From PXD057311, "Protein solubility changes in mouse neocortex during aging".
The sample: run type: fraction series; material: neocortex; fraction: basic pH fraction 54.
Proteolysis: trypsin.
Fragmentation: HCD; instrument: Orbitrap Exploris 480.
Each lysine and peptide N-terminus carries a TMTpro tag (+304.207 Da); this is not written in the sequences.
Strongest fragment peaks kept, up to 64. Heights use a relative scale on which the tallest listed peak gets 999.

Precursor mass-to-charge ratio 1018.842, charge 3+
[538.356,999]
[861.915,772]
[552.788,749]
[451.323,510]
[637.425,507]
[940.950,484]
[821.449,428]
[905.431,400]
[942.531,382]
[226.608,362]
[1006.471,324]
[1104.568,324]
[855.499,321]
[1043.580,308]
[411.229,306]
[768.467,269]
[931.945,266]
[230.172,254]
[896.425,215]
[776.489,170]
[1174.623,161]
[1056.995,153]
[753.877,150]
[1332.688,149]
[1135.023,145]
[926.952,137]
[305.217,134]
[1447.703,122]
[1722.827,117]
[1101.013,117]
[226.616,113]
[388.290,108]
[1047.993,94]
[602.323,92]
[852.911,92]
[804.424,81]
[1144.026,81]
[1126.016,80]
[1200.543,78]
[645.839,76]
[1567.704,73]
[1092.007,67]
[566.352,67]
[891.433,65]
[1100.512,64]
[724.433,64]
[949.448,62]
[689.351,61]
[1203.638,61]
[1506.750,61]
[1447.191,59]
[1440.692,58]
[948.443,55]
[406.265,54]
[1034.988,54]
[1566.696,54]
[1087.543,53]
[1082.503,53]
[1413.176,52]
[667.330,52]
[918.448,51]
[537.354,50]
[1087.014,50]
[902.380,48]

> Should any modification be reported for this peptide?
Nope.

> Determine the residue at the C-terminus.
That is lysine (K).

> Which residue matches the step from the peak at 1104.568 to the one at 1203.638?
Gap: 99.070 | Match: valine (V) | Residue mass: 99.068

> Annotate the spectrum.
451.323 is y(1) | 538.356 is y(2) | 637.425 is y(3) | 768.467 is y(4) | 855.499 is y(5) | 942.531 is y(6) | 1043.580 is y(7) | 1174.623 is y(8) | 1332.688 is y(10) | 406.265 is b(1) | 821.449 is b(5) | 411.229 is b(5)^2 | 1104.568 is b(8) | 552.788 is b(8)^2 | 1203.638 is b(9) | 602.323 is b(9)^2 | 645.839 is b(10)^2 | 689.351 is b(11)^2 | 1506.750 is b(12) | 753.877 is b(12)^2 | 1722.827 is b(14) | 861.915 is b(14)^2 | 905.431 is b(15)^2 | 940.950 is b(16)^2 | 1006.471 is b(17)^2 | 1056.995 is b(18)^2 | 1100.512 is b(19)^2 | 1144.026 is b(20)^2 | 804.424 is b(5)-NH3 | 1087.543 is b(8)-NH3 | 852.911 is b(14)-H2O^2 | 896.425 is b(15)-H2O^2 | 931.945 is b(16)-H2O^2 | 1047.993 is b(18)-H2O^2 | 1092.007 is b(19)-NH3^2 | 1135.023 is b(20)-H2O^2 | 1200.543 is b(21)-H2O^2 | 305.217 is cleaved tag | 1101.013 is b(19)^2 M+1

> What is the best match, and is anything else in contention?
TSGRDPADVSSETDSAMTSSMVSK
Posterior probability: 0.99

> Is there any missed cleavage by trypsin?
Missed after R4; count 1.

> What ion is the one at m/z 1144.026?
Assignment for m/z 1144.026: b(20)^2, i.e. the first 20 residues (TSGRDPADVSSETDSAMTSS), charge 2+.